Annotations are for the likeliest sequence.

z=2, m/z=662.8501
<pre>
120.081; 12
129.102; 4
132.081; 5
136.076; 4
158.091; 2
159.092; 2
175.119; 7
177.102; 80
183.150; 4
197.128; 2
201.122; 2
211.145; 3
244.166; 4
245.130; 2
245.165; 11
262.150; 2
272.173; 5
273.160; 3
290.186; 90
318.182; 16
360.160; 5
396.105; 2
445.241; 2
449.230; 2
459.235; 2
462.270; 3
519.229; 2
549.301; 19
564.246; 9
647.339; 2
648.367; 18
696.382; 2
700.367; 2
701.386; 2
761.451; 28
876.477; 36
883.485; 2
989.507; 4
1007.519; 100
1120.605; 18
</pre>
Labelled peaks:
* 120.081 = immonium F
* 158.091 = y1-NH3
* 175.119 = y1
* 177.102 = a1
* 201.122 = internal SL
* 245.130 = internal IM
* 262.150 = y2
* 290.186 = a2
* 318.182 = b2
* 360.160 = internal IMD
* 445.241 = y4-NH3
* 462.270 = y4
* 549.301 = y5
* 564.246 = b4
* 648.367 = y6
* 761.451 = y7
* 876.477 = y8
* 989.507 = y9-H2O
* 1007.519 = y9
* 1120.605 = y10
Proposed peptides:
1) [Carbamidomethyl]-FIMDLVSSLSR, probability 0.85
Modifications: carbamidomethylation on the N-terminus
Elemental formula: C58H97N15O18S
Intensity explained: 88%
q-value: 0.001
Protein match: Neprilysin (MME, P08473)
Position in protein: 375-385
Neutral mass: 1323.686 Da

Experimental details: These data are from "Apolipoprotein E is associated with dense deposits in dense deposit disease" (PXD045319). The specimen is from Homo sapiens. The sample: material: laser-microdissected glomeruli (FFPE kidney biopsy). The proteins underwent trypsin digestion.